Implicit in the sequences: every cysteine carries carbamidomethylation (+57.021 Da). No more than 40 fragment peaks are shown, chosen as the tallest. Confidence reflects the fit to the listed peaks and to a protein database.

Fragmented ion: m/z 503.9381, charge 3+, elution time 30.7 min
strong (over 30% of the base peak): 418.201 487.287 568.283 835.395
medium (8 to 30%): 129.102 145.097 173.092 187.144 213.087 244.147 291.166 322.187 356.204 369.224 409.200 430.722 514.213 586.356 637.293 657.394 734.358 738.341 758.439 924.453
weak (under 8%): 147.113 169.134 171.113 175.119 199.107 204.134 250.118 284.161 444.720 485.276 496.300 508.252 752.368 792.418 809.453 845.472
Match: RQAPDPSTAVP(+15.99)VAGK (prob. 0.40)
Neutral mass: 1508.792 Da
Fragment annotation:
568.283  b5
487.287  y5
356.204  b3
145.097  int TA-CO
657.394  y7
586.356  y6
758.439  y8
173.092  int TA
734.358  b7-H2O
213.087  int PD
244.147  y5++
924.453  b9
129.102  y1-H2O
171.113  int AV
147.113  y1
204.134  y2
284.161  int AVP(+15.99)
752.368  b7
845.472  y9

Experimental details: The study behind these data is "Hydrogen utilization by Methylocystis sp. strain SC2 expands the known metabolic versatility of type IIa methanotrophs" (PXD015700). Sample source (organism): Methylocystis hydrogenophila. The sample: strain: SC2; material: cells. Peptides were produced with trypsin as the protease. Which instrument? Q Exactive.